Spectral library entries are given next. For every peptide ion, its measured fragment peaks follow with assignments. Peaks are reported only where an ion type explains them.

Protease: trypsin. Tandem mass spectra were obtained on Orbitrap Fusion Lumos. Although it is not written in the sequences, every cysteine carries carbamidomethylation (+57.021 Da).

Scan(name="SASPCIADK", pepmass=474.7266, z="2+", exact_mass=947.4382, peaks={129.10: (9, "y1-H2O"), 130.09: (5, "y1-NH3"), 131.08: (52, "a2"), 133.04: (5, "imm(C(cam))"), 147.11: (8, "y1"), 157.10: (5, "internal-SP-CO"), 159.08: (42, "b2"), 167.08: (3, "internal-SP-H2O"), 185.09: (3, "internal-SP"), 228.10: (2, "b3-H2O"), 230.10: (2, "internal-PC-CO"), 244.13: (2, "y2-H2O"), 258.09: (15, "internal-PC"), 262.14: (8, "y2"), 303.65: (2, "y5++"), 333.18: (15, "y3"), 345.12: (5, "internal-SPC"), 371.17: (8, "internal-PCI"), 442.21: (5, "internal-PCIA"), 446.26: (16, "y4"), 458.21: (4, "internal-SPCI"), 460.18: (2, "internal-CIAD"), 557.24: (10, "internal-PCIAD"), 606.29: (22, "y5"), 703.34: (100, "y6"), 772.36: (11, "y7-H2O"), 790.37: (41, "y7"), 861.41: (2, "y8")})
Confidence: 99%

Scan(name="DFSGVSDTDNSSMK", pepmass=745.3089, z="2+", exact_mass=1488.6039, peaks={120.08: (10, "imm(F)"), 129.10: (7, "y1-H2O"), 130.09: (2, "y1-NH3"), 145.06: (4, "internal-SG"), 147.11: (6, "y1"), 157.10: (2, "internal-GV"), 203.07: (2, "internal-SD"), 226.12: (1, "internal-SGV-H2O"), 235.11: (87, "a2"), 244.13: (6, "internal-SGV"), 263.10: (30, "b2"), 278.15: (3, "y2"), 331.16: (2, "internal-SGVS"), 332.12: (12, "b3-H2O"), 350.13: (7, "b3"), 359.16: (6, "internal-GVSD"), 365.18: (8, "y3"), 389.14: (24, "b4-H2O"), 407.16: (8, "b4"), 419.14: (2, "internal-SDTD"), 452.22: (9, "y4"), 478.23: (5, "a5"), 506.22: (2, "b5"), 549.23: (2, "y5-NH3"), 566.26: (17, "y5"), 681.28: (9, "y6"), 764.33: (2, "y7-H2O"), 782.33: (26, "y7"), 897.36: (22, "y8"), 966.37: (12, "y9-H2O"), 984.39: (100, "y9"), 1083.46: (12, "y10"), 1140.48: (23, "y11"), 1209.51: (1, "y12-H2O"), 1227.51: (22, "y12")})
Confidence: 99%

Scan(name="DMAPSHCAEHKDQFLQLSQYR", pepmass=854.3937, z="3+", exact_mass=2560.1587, peaks={110.07: (27, "imm(H)"), 157.10: (4, "internal-PS-CO"), 175.12: (11, "y1"), 185.09: (6, "internal-PS"), 219.08: (71, "a2"), 225.10: (6, "internal-SH"), 242.15: (4, "internal-LQ"), 247.07: (56, "b2"), 266.16: (8, "internal-HK"), 304.14: (7, "internal-PSH-H2O"), 318.11: (9, "b3"), 322.15: (5, "internal-PSH"), 466.24: (9, "y3"), 482.18: (4, "internal-PSHC"), 498.18: (9, "internal-HCAE"), 536.24: (5, "y4-NH3"), 553.28: (26, "y4"), 666.36: (36, "y5"), 682.26: (13, "internal-PSHCAE"), 713.38: (6, "y11++"), 794.41: (55, "y6"), 819.33: (11, "b14-NH3++"), 881.95: (4, "y14++"), 884.37: (4, "b15++"), 907.50: (54, "y7"), 953.46: (4, "y15-NH3++"), 961.97: (13, "y15++"), 999.38: (8, "b9"), 1054.56: (39, "y8"), 1074.02: (10, "y17++"), 1113.53: (6, "y18-H2O++"), 1114.02: (8, "y18-NH3++"), 1158.05: (11, "y19++"), 1165.60: (8, "y9-NH3"), 1182.63: (29, "y9"), 1297.64: (65, "y10"), 1425.73: (15, "y11"), 1562.80: (17, "y12"), 2059.96: (22, "y16"), 2244.06: (100, "y18")})
Confidence: 99%

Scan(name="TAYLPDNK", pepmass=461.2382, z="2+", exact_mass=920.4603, peaks={129.10: (12, "y1-H2O"), 130.09: (3, "y1-NH3"), 136.08: (53, "imm(Y)"), 145.10: (68, "a2"), 147.11: (4, "y1"), 173.09: (25, "b2"), 185.09: (1, "internal-PD-CO"), 207.11: (4, "internal-AY-CO"), 213.09: (6, "internal-PD"), 235.11: (3, "internal-AY"), 243.15: (2, "y2-H2O"), 244.13: (5, "y2-NH3"), 249.16: (16, "internal-YL-CO"), 261.16: (38, "y2"), 277.15: (5, "internal-YL"), 327.13: (10, "internal-PDN"), 336.15: (11, "b3"), 376.18: (6, "y3"), 455.22: (7, "y4-H2O"), 456.21: (8, "y4-NH3"), 473.23: (100, "y4"), 568.31: (2, "y5-H2O"), 586.32: (18, "y5"), 749.38: (16, "y6"), 820.41: (2, "y7")})
Confidence: 99%

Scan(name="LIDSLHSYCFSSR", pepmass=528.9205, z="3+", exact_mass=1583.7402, peaks={110.07: (43, "imm(H)"), 120.08: (5, "imm(F)"), 175.12: (7, "y1"), 199.18: (54, "a2"), 227.18: (8, "b2"), 349.18: (5, "y3"), 425.21: (8, "internal-SLHS"), 453.21: (13, "internal-DSLH"), 465.24: (5, "b8++"), 496.25: (9, "y4"), 656.28: (17, "y5"), 819.34: (31, "y6"), 906.38: (100, "y7"), 1025.42: (15, "y8-H2O"), 1043.43: (84, "y8"), 1243.55: (12, "y10"), 1340.56: (15, "y11-H2O"), 1358.57: (34, "y11"), 1471.66: (11, "y12")})
Confidence: 99%